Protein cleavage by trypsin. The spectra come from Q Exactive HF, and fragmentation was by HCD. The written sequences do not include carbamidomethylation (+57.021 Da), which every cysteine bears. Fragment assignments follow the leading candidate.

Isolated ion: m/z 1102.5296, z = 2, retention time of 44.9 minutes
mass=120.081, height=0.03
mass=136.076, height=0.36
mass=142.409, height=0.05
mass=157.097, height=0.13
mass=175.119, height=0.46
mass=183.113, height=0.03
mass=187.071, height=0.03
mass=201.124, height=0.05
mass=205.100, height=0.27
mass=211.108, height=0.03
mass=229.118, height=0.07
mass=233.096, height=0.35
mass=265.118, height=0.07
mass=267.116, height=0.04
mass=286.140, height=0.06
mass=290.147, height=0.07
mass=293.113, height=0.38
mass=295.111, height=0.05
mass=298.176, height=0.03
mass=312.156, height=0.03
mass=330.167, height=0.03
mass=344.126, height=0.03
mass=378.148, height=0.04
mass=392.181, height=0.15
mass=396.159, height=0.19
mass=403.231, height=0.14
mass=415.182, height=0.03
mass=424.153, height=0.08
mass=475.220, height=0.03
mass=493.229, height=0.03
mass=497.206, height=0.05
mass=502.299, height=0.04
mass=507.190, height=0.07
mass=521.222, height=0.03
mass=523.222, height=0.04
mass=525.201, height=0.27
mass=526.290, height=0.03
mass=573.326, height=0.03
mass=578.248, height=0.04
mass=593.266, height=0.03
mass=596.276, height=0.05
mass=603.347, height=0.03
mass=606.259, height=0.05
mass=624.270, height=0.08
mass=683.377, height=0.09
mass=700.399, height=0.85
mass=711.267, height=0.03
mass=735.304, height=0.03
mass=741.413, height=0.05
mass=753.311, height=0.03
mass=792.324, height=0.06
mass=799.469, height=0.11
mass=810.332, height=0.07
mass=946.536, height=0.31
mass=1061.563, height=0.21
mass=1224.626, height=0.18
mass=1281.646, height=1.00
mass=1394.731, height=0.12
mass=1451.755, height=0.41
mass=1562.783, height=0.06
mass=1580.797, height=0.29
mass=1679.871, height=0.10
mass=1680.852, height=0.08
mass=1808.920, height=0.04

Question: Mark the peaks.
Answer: 175.119 is y1; 290.147 is y2; 403.231 is y3; 502.299 is y4; 603.347 is y5; 700.399 is y6; 799.469 is y7; 946.536 is y8; 1061.563 is y9; 1224.626 is y10; 1281.646 is y11; 1394.731 is y12; 1451.755 is y13; 1580.797 is y14; 1679.871 is y15; 1808.920 is y16; 233.096 is b2; 396.159 is b3; 525.201 is b4; 624.270 is b5; 753.311 is b6; 810.332 is b7; 683.377 is y6-NH3; 1562.783 is y14-H2O; 378.148 is b3-H2O; 507.190 is b4-H2O; 606.259 is b5-H2O; 735.304 is b6-H2O; 792.324 is b7-H2O; 205.100 is a2; 497.206 is a4; 596.276 is a5; 183.113 is internal TV-H2O; 187.071 is internal EG; 201.124 is internal TV; 211.108 is internal EV-H2O; 229.118 is internal EV; 265.118 is internal YE-CO; 267.116 is internal MY-CO; 286.140 is internal VEG; 293.113 is internal YE; 295.111 is internal MY; 298.176 is internal VPT; 392.181 is internal YEV; 415.182 is internal EVEG; 424.153 is internal MYE; 521.222 is internal YEVE; 523.222 is internal MYEV; 526.290 is internal PTVLD; 120.081 is Imm-F; 136.076 is Imm-Y

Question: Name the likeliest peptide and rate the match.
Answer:
1. TMYEVEGIGYDFVPTVLDR 0.99

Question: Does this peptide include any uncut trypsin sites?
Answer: No site was missed.

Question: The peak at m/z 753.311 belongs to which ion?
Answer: At m/z 753.311: b6, corresponding to the first 6 residues (TMYEVE), charge 1+.